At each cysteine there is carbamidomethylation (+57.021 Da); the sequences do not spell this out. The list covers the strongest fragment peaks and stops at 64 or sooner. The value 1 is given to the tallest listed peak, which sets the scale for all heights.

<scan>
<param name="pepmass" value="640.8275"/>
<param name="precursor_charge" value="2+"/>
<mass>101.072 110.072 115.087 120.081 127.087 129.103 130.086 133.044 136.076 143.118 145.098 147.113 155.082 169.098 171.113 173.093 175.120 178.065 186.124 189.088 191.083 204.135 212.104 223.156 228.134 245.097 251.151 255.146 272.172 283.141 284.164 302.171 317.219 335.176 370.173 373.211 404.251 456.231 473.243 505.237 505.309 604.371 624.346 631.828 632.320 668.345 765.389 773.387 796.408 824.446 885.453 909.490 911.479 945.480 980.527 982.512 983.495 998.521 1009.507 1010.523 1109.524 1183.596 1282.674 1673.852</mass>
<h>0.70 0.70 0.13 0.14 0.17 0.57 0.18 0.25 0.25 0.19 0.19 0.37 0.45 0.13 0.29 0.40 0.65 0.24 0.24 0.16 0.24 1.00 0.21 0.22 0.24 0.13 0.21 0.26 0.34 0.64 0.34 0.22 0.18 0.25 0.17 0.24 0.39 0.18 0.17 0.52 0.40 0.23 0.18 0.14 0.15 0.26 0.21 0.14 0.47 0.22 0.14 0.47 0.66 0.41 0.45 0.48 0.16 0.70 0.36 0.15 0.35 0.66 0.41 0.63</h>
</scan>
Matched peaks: 147.11 y1 +K, 204.14 y2 +G, 317.22 y3 +L, 404.25 y4 +S, 604.37 y6 +VT, 824.45 y8 +GY, 911.48 y9 +S, 998.52 y10 +S, 1183.60 y12 +GQ, 155.08 b2 +PG, 283.14 b3 +Q, 370.17 b4 +S, 129.10 y1-H2O, 130.09 y1-NH3, 186.12 y2-H2O, 127.09 a2, 255.15 a3, 631.83 prec-H2O^2+, 632.32 prec-NH3^2+, 302.17 internal TSL, 101.07 imm Q, 136.08 imm Y
Sequence: PGQSSGYVTSLGK (0.99)
Modifications: none
Matched intensity: 41%
Bonds covered: 10 of 12
Source protein: NlpC/P60 domain-containing protein (SRIMR7_26005, A0ABY3Z630)
Location: 371-383
Species: Streptomyces rimosus
Observed mass: 1279.640 Da

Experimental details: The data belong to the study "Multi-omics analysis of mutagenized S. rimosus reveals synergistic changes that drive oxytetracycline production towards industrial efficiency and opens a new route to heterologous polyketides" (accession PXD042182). organism=Streptomyces rimosus subsp. rimosus. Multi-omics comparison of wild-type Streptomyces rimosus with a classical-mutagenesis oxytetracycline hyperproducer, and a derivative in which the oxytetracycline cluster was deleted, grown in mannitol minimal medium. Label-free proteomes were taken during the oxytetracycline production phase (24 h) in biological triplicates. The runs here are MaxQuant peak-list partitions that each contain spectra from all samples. Glass-bead lysis in ammonium bicarbonate, trifluoroethanol, DTT/iodoacetamide, trypsin digestion, SepPak cleanup; nanoLC C18 67 min gradient on Q Exactive Plus, data-dependent top 10 HCD; MaxQuant label-free quantification. Experimental condition: material: cells. Proteolysis was carried out with trypsin. The peak lists were processed by MaxQuant, which moves fragments of known charge to their 1+ m/z.